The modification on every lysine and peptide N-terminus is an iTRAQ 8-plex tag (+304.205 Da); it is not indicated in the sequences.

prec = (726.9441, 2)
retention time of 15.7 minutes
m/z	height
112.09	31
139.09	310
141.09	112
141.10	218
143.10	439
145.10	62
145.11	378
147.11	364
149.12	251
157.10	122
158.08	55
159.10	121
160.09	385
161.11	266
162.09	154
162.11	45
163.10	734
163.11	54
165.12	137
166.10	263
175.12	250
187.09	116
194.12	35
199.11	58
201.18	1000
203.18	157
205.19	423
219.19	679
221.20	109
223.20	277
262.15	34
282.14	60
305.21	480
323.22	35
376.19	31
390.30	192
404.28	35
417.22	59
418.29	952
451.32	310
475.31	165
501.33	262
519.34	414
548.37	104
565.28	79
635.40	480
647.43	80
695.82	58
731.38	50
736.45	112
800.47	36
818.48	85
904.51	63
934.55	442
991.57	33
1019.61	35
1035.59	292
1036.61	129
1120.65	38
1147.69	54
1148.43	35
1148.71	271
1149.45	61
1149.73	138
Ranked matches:
1) ITPTTPSK, very likely, 95%
Molecular formula: C51[13C]14H113N15[15N]2O19
Theoretical neutral mass: 1451.8809 Da
Backbone bonds with an ion: 5 of 7
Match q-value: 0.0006
Residues whose order the peaks leave open: P3-T4, P6-S7
Interpreted peaks: cleaved tag at 305.21; a1 at 390.30; b1 at 418.29; y1 at 451.32; b2-H2O at 501.33; b2 at 519.34; y3 at 635.40; y4 at 736.45; b5-H2O at 800.47; b5 at 818.48; y6 at 934.55; y7 at 1035.59

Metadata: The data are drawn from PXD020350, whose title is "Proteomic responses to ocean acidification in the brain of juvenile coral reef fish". The specimen is from Acanthochromis polyacanthus. Recorded for this sample: material: whole brain; time: juvenile, 5 weeks old; extract: protein, tryptic peptides, SCX fractionated; mixed channels: control and elevated CO2 (short-term, long-term, inter-generational) for sensitive and tolerant parental phenotypes. Proteins were proteolysed with trypsin. For these measurements the instrument was Q Exactive HF.